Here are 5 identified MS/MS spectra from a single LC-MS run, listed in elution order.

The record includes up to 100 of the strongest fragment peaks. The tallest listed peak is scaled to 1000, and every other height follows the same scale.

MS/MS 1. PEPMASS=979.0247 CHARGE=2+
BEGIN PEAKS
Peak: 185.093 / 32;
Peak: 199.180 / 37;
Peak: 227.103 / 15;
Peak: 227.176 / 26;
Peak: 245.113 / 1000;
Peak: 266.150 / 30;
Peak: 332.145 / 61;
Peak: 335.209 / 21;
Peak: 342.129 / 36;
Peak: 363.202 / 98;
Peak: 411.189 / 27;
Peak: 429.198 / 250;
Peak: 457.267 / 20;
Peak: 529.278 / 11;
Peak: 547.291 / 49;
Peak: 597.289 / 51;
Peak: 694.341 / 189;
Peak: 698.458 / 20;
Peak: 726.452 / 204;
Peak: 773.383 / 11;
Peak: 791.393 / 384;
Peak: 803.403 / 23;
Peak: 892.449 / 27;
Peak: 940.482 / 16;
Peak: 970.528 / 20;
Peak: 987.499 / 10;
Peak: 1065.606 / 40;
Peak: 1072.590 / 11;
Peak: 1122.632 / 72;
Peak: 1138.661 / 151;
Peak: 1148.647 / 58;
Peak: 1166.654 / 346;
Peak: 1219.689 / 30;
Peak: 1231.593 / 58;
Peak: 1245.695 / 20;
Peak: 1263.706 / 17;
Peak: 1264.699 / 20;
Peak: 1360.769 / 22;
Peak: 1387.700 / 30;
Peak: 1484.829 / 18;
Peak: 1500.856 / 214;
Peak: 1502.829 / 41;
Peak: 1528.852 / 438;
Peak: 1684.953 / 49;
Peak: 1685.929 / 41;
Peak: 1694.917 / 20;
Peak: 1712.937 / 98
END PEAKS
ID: LITELRPGGQTPPPAPSPE, 0.99
Explained peaks: 245.113 [y(2)] | 1528.852 [b(15)] | 791.393 [y(8)] | 1166.654 [b(11)] | 429.198 [y(4)] | 1500.856 [a(15)] | 726.452 [b(6)] | 694.341 [y(7)] | 1138.661 [a(11)] | 363.202 [int(PPPA)] | 1712.937 [b(17)] | 332.145 [y(3)] | 1231.593 [y(13)] | 1148.647 [b(11)-H2O] | 597.289 [y(6)] | 547.291 [int(PPPAPS)] | 1065.606 [b(10)] | 199.180 [a(2)] | 185.093 [int(PS)] | 266.150 [int(PPA)] | 1387.700 [y(14)] | 892.449 [y(9)] | 411.189 [y(4)-H2O] | 227.176 [b(2)] | 1360.769 [b(13)] | 1264.699 [b(12) isotope] | 457.267 [b(4)] | 1694.917 [b(17)-H2O] | 698.458 [a(6)] | 1245.695 [b(12)-H2O] | 1263.706 [b(12)] | 227.103 [y(2)-H2O] | 773.383 [y(8)-H2O]

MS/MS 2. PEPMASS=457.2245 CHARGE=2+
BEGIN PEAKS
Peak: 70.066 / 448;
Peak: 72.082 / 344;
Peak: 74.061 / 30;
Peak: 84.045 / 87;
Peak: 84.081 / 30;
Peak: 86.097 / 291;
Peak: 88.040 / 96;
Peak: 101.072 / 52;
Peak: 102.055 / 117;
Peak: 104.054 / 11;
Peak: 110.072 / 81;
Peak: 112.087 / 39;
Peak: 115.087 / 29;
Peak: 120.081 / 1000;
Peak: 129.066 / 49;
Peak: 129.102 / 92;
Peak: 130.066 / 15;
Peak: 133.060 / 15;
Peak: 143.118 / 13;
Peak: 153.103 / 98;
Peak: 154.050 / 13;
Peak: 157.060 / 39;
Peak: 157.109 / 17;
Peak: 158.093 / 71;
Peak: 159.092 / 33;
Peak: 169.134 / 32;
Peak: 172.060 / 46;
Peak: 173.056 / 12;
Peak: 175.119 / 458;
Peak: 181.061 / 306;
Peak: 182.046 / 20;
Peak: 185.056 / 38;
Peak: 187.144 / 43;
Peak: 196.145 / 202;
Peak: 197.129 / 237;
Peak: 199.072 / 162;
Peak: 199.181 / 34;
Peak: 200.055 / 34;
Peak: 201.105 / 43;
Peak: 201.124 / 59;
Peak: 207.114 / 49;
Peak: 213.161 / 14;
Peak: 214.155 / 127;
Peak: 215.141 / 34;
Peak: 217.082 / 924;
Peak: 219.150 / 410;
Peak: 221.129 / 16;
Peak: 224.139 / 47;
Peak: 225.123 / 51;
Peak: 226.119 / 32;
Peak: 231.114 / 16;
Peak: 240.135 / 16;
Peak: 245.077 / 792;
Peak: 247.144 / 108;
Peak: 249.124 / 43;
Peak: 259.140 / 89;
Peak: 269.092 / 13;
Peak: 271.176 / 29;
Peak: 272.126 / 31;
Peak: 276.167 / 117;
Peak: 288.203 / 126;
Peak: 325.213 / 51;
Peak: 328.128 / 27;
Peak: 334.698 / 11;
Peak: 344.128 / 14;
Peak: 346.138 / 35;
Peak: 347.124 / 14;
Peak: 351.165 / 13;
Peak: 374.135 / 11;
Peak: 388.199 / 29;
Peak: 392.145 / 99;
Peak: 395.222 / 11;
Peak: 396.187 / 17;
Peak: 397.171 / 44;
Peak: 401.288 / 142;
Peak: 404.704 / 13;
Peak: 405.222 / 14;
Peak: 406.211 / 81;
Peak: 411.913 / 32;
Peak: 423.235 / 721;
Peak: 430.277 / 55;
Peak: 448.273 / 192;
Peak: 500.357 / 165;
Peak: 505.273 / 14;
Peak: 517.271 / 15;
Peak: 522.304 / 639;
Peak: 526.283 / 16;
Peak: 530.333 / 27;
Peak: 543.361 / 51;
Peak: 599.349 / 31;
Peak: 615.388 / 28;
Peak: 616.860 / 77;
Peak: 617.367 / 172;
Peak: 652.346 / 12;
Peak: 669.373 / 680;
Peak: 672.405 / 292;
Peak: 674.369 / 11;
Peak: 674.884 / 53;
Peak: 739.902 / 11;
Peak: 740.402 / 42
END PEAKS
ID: DEFVFTR, 0.99
Explained peaks: 120.081 [imm(F)] | 217.082 [a(2)] | 245.077 [b(2)] | 423.235 [y(3)] | 669.373 [y(5)] | 522.304 [y(4)] | 175.119 [y(1)] | 219.150 [int(FV-CO)] | 72.082 [imm(V)] | 276.167 [y(2)] | 102.055 [imm(E)] | 247.144 [int(FV)] | 392.145 [b(3)] | 88.040 [a(1)] | 259.140 [y(2)-NH3] | 84.045 [imm(E-H2O)] | 406.211 [y(3)-NH3] | 158.093 [y(1)-NH3] | 249.124 [int(FT)] | 112.087 [imm(R-NH3)] | 74.061 [imm(T)] | 157.109 [y(1)-H2O] | 221.129 [int(FT-CO)] | 231.114 [int(FT-H2O)] | 405.222 [y(3)-H2O] | 505.273 [y(4)-NH3] | 652.346 [y(5)-NH3] | 374.135 [b(3)-H2O]

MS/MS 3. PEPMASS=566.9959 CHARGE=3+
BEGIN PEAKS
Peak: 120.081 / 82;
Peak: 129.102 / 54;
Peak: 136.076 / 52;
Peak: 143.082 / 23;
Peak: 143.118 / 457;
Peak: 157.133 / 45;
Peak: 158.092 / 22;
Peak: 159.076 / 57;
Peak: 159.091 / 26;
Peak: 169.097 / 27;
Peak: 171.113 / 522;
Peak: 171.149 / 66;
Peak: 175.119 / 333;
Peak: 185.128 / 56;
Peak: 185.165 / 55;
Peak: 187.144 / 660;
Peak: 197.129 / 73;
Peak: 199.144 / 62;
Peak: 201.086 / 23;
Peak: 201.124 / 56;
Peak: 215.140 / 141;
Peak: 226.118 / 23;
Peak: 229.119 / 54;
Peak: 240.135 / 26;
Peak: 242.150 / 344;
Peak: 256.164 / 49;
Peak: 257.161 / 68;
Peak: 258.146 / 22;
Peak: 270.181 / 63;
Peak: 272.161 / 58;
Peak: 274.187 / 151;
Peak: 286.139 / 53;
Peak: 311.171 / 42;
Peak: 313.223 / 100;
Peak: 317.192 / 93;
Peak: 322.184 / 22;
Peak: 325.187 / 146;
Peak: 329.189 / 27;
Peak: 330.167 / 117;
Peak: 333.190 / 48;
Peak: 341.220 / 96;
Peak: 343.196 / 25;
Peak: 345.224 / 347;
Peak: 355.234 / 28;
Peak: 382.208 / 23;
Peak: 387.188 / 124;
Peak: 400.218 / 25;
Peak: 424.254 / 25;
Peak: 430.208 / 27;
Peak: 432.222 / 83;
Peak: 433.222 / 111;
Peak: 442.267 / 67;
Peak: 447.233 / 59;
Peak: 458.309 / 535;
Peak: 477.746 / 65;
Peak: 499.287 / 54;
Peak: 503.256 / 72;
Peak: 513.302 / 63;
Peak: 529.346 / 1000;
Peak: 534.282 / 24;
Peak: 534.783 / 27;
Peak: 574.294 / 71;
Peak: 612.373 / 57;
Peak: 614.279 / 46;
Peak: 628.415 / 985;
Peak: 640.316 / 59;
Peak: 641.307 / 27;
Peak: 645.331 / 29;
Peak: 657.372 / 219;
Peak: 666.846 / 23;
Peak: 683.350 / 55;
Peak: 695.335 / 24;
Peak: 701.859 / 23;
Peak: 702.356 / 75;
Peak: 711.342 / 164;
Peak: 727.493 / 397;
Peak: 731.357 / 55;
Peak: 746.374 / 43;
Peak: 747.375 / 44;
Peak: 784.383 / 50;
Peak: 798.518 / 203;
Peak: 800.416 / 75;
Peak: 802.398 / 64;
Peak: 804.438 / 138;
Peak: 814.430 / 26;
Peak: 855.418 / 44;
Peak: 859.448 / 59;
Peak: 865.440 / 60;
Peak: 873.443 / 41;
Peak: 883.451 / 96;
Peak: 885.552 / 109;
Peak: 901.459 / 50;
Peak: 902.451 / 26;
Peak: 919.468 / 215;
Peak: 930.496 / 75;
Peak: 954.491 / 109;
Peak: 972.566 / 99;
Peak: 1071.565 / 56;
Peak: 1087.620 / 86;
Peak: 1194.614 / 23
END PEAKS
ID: VAAVTGLDSSAVVALAVR, 0.99
Explained peaks: 529.346 [y(5)] | 628.415 [y(6)] | 458.309 [y(4)] | 171.113 [b(2)] | 143.118 [a(2)] | 345.224 [y(3)] | 242.150 [b(3)] | 175.119 [y(1)] | 798.518 [y(8)] | 274.187 [y(2)] | 387.188 [int(TGLD)] | 954.491 [b(11)-H2O] | 885.552 [y(9)] | 313.223 [a(4)] | 883.451 [b(10)-H2O] | 341.220 [b(4)] | 1087.620 [y(11)] | 257.161 [y(2)-NH3] | 442.267 [b(5)] | 171.149 [int(VV-CO)] | 270.181 [int(AVV)] | 199.144 [int(VV)] | 272.161 [int(AVT)] | 159.076 [int(TG)] | 612.373 [b(7)] | 1071.565 [b(12)] | 201.124 [int(VT)] | 185.128 [int(AL)] | 229.119 [int(LD)] | 499.287 [b(6)] | 286.139 [int(GLD)] | 901.459 [b(10)] | 256.164 [int(ALA)] | 157.133 [int(AL-CO)] | 355.234 [int(VALA)] | 814.430 [b(9)] | 240.135 [int(VTG-H2O)] | 424.254 [b(5)-H2O] | 343.196 [int(AAVT)] | 143.082 [int(AA)] | 258.146 [int(VTG)] | 158.092 [y(1)-NH3]

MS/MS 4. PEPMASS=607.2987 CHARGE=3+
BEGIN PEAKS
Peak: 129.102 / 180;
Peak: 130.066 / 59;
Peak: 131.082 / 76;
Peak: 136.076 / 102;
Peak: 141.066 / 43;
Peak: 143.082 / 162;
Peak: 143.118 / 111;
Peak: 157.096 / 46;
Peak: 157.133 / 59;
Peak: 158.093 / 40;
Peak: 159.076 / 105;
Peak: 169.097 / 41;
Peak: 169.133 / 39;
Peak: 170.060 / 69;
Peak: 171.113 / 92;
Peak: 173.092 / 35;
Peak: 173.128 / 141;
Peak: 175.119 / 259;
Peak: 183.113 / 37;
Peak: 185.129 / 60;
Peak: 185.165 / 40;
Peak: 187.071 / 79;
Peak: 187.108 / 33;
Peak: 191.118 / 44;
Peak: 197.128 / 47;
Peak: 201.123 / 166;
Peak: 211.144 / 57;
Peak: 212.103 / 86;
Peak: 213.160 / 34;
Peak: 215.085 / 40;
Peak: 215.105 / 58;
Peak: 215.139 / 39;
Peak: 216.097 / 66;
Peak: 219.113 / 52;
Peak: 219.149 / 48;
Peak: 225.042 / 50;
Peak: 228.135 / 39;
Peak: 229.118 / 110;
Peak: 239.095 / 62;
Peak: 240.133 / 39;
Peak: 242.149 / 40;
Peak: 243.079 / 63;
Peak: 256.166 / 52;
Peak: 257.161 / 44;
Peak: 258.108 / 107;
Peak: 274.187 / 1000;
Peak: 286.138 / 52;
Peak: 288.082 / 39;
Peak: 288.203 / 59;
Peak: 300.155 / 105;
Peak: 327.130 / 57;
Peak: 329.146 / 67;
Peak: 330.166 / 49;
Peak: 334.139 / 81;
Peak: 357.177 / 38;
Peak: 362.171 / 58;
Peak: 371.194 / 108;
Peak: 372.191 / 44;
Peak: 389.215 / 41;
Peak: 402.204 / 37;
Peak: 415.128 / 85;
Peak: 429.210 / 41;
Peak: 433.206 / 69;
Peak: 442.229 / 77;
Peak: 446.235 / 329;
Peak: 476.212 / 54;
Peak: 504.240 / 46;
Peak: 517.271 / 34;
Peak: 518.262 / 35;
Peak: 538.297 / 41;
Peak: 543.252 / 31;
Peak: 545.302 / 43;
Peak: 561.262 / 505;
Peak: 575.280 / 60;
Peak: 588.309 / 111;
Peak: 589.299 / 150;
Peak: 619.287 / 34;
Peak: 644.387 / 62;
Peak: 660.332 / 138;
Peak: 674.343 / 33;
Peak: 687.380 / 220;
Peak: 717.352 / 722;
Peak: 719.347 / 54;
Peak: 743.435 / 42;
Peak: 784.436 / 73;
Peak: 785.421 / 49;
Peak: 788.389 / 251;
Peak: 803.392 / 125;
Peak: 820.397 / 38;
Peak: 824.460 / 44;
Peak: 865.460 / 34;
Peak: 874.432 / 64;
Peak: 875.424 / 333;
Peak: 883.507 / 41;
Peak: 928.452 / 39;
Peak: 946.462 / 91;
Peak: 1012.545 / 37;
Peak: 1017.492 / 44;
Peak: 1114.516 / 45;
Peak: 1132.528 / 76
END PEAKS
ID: AALDAFVDAASAGVDGDVR, 0.99
Explained peaks: 274.187 [y(2)] | 717.352 [y(7)] | 561.262 [y(5)] | 875.424 [y(9)] | 446.235 [y(4)] | 175.119 [y(1)] | 788.389 [y(8)] | 129.102 [int(GV-CO)] | 201.123 [int(LD-CO)] | 143.082 [b(2)] | 589.299 [b(6)] | 660.332 [y(6)] | 803.392 [b(8)] | 229.118 [int(LD)] | 371.194 [b(4)] | 258.108 [int(DAA)] | 159.076 [int(AS)] | 300.155 [int(ALD)] | 946.462 [y(10)] | 334.139 [int(DAF)] | 187.071 [int(DA)] | 442.229 [b(5)] | 131.082 [int(AS-CO)] | 1132.528 [y(12)] | 433.206 [int(DAFV)] | 329.146 [int(GVDG)] | 216.097 [int(SAG)] | 874.432 [b(9)] | 185.129 [int(AL)] | 157.133 [int(AL-CO)] | 362.171 [int(FVD)] | 215.105 [y(4)-NH3++] | 219.113 [int(AF)] | 256.166 [b(3)] | 286.138 [int(VDA)] | 157.096 [int(GV)] | 1114.516 [y(12)-H2O] | 1017.492 [y(11)] | 257.161 [y(2)-NH3] | 191.118 [int(AF-CO)] | 372.191 [y(3)-NH3] | 141.066 [int(AS-H2O)] | 429.210 [y(4)-NH3] | 389.215 [y(3)] | 158.093 [y(1)-NH3] | 228.135 [int(AGV)] | 288.082 [int(DGD)] | 928.452 [y(10)-H2O] | 357.177 [int(VDAA)] | 543.252 [y(5)-H2O]

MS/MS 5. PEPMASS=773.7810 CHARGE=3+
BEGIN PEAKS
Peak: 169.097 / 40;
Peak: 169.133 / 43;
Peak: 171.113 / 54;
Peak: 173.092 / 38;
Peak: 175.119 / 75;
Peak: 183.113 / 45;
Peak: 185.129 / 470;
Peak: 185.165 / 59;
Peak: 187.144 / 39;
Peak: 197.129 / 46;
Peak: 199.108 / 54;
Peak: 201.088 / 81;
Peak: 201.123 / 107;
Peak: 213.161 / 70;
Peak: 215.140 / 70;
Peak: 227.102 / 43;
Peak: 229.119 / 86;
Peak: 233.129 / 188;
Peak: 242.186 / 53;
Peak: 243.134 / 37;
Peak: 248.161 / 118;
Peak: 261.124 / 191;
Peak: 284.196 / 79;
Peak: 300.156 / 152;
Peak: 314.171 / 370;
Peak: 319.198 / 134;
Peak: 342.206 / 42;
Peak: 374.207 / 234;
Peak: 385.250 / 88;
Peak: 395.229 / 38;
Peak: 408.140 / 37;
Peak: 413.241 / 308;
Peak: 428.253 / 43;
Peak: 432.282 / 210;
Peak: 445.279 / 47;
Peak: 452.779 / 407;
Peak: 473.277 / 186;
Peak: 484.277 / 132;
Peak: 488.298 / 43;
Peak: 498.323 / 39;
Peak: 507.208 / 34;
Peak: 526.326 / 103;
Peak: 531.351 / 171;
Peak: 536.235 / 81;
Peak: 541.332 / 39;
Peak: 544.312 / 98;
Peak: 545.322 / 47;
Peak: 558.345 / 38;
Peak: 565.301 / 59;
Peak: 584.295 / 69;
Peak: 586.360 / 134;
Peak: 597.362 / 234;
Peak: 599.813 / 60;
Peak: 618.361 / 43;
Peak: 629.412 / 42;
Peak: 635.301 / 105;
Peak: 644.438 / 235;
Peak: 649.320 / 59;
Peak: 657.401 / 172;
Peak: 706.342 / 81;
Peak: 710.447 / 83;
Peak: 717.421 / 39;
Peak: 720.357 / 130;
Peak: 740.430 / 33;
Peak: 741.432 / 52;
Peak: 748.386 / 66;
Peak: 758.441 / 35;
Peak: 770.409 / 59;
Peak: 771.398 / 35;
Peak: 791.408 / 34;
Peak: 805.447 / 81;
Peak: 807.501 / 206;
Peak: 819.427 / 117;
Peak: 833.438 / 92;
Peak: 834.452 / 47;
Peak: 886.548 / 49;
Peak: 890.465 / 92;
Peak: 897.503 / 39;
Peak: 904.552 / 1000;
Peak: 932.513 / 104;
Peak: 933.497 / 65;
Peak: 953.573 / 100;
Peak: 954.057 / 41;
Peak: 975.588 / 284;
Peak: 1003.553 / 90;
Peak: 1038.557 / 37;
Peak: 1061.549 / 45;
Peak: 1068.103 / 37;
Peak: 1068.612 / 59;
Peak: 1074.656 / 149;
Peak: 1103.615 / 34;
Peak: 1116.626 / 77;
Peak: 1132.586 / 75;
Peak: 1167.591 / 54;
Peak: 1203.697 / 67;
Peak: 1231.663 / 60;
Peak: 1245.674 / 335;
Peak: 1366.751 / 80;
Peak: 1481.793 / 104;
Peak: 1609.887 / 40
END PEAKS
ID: IAEVIALKDYEVAPYLVLATK, 0.99
Explained peaks: 904.552 [y(8)] | 185.129 [b(2)] | 452.779 [y(8)++] | 314.171 [b(3)] | 1245.674 [b(11)] | 413.241 [b(4)] | 975.588 [y(9)] | 644.438 [y(6)] | 597.362 [b(6)] | 374.207 [int(PYL)] | 432.282 [y(4)] | 807.501 [y(7)] | 261.124 [int(PY)] | 233.129 [int(PY-CO)] | 473.277 [int(PYLV)] | 657.401 [int(PYLVLA)] | 531.351 [y(5)] | 300.156 [int(AEV)] | 1074.656 [y(10)] | 319.198 [y(3)] | 586.360 [int(PYLVL)] | 248.161 [y(2)] | 201.123 [int(EV-CO)] | 1481.793 [y(13)] | 526.326 [b(5)] | 953.573 [b(9)] | 229.119 [int(EV)] | 710.447 [b(7)] | 201.088 [int(AE)] | 536.235 [int(KDYE)] | 805.447 [y(14)++] | 284.196 [int(VIA)] | 1116.626 [b(10)] | 213.161 [int(VI)] | 1203.697 [y(11)] | 1068.612 [y(19)++ isotope] | 185.165 [int(VI-CO)] | 171.113 [int(VA)] | 242.186 [int(LK)] | 886.548 [y(8)-H2O] | 428.253 [int(ALKD)] | 488.298 [y(9)++] | 342.206 [int(EVI)] | 954.057 [y(17)++] | 169.097 [int(AP)] | 1609.887 [y(14)] | 897.503 [y(16)++] | 395.229 [b(4)-H2O] | 173.092 [int(AT)] | 408.140 [int(DYE)] | 1068.103 [y(19)++] | 1103.615 [y(20)++] | 507.208 [int(DYEV)]

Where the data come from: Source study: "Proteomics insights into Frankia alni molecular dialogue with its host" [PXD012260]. The sample was obtained from Frankia alni ACN14a. Conditions of this sample: strain: ACN14a. enzyme=trypsin. Acquired on Q Exactive.